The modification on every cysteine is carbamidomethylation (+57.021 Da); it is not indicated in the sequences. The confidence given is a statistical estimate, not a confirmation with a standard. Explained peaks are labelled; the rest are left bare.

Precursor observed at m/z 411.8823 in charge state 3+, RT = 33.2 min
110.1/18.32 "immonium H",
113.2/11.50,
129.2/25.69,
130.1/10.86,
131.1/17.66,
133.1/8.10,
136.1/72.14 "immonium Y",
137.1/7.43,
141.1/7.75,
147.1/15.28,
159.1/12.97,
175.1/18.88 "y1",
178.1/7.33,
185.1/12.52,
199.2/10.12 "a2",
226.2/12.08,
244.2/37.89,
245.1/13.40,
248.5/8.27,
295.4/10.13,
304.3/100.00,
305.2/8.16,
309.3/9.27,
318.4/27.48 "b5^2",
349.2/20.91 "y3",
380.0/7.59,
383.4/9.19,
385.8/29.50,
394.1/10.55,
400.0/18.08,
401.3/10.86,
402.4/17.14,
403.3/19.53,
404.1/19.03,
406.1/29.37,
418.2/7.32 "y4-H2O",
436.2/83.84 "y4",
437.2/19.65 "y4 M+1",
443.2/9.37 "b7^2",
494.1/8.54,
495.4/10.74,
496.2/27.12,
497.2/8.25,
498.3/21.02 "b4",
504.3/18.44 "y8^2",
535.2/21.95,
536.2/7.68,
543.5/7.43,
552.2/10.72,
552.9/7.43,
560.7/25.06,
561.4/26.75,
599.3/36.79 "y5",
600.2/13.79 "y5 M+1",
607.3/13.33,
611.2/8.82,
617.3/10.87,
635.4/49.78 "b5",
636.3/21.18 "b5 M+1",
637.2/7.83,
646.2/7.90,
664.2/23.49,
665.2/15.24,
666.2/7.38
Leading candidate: LIRDHYSSSR
ID confidence: high
Modified residues: none | Theoretical neutral mass: 1232.6262 Da | Intensity explained: 37% | Source protein: Protein CMSS1 (Cmss1, Q9CZT6) | Position in protein: 95-104 | Species: Mus musculus | Residues the ladder does not order: R3-D4

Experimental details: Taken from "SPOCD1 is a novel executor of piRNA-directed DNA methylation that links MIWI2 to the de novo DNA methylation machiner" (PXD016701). The sample was sourced from Mus musculus. The proteins had been digested by trypsin. Fragmentation by HCD; spectra measured on Orbitrap Fusion Lumos. The fragment scans are low resolution (about ±0.5 m/z).